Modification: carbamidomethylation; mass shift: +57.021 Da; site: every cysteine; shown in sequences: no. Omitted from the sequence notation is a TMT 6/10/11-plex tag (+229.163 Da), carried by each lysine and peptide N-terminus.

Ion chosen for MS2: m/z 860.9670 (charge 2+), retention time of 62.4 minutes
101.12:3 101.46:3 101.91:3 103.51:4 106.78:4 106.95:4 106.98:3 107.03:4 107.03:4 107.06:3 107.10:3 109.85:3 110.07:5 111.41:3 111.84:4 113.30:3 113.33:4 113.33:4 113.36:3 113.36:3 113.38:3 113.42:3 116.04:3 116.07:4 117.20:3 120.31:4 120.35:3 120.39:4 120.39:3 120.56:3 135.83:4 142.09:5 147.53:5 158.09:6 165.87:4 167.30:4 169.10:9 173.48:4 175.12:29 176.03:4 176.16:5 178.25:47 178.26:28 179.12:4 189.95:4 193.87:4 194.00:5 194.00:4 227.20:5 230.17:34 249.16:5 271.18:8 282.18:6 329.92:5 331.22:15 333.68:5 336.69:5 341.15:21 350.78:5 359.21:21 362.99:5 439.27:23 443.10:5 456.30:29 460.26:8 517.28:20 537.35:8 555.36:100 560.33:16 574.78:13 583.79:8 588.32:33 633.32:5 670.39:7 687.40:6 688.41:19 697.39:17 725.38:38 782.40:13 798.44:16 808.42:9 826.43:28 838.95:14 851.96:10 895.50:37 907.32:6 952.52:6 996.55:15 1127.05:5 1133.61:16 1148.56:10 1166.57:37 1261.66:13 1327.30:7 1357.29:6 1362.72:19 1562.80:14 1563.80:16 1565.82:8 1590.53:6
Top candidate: ETGAHTPQDVPALR (confident)
Mods: only the fixed ones
Calculated mass: 1719.9107 Da
Bond coverage: 10 of 13
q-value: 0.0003
Protein match: Metal dependent phosphohydrolase (Dhaf_4279, B8FUL4)
Residues the ladder does not order: P7-Q8, P11-L13
Assigned peaks: immonium H at 110.07, y1-NH3 at 158.09, internal-PA at 169.10, y1 at 175.12, intact tag at 230.17, y2-NH3 at 271.18, internal-PAL at 282.18, a1 at 331.22, internal-PQD at 341.15, b1 at 359.21, y4-NH3 at 439.27, y4 at 456.30, b2 at 460.26, b3 at 517.28, y5 at 555.36, a4 at 560.33, b9-H2O²⁺ at 574.78, b9²⁺ at 583.79, b4 at 588.32, b10²⁺ at 633.32, y6 at 670.39, a5 at 697.39, b5 at 725.38, a6 at 798.44, b6-H2O at 808.42, b6 at 826.43, precursor-H2O²⁺ at 851.96, y8 at 895.50, y9 at 996.55, y10 at 1133.61, b9-H2O at 1148.56, b9 at 1166.57, y12 at 1261.66, y13 at 1362.72

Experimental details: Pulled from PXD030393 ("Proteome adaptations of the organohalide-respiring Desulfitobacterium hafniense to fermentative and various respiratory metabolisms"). Sample organism: Desulfitobacterium hafniense DCB-2. Conditions of this sample: strain: DCB-2; material: cells; extract: OFF-Gel peptide fraction; fraction: 05. Digestion was done with trypsin. Instrument = Orbitrap Fusion Lumos; fragmentation = HCD.